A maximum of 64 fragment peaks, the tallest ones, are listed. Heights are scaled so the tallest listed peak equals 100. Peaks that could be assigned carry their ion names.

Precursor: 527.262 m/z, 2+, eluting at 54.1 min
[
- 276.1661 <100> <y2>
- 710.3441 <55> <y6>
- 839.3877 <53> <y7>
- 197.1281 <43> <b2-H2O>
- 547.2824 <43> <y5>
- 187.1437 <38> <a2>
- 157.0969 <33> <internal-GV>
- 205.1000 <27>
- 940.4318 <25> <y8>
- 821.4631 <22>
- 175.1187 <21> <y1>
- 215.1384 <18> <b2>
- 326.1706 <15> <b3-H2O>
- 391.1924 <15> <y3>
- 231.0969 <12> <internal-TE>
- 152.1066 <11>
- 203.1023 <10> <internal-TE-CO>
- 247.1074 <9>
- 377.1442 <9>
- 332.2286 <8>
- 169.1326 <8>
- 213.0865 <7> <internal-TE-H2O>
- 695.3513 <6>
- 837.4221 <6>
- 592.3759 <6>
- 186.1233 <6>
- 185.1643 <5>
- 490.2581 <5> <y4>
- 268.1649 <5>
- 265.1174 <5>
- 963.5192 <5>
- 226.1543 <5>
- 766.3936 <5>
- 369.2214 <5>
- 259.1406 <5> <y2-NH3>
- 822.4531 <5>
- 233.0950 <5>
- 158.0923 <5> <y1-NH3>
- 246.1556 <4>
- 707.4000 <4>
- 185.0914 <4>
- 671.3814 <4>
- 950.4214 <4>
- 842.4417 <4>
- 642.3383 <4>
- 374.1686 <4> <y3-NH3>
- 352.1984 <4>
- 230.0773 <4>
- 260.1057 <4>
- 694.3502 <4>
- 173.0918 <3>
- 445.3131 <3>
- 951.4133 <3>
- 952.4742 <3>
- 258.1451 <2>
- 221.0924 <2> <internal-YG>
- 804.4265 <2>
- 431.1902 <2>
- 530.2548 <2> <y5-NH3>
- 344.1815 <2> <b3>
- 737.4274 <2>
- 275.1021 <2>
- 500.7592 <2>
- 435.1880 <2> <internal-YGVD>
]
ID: LTEYGVDTR
Conf.: 99%
Elemental formula: C45H72N12O17; Calculated mass: 1052.5138 Da; Share of listed intensity explained: 69%; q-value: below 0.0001

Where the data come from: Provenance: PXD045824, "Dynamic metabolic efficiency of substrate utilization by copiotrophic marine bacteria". The study covers Alteromonas macleodii and Ruegeria pomeroyi DSS-3. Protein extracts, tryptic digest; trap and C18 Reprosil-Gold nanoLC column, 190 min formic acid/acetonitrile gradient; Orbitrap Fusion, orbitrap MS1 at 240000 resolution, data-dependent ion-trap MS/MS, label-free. Conditions of this sample: strain: DSS-3; material: cells; medium: acetate. Enzyme: trypsin. The peptides were measured on Orbitrap Fusion.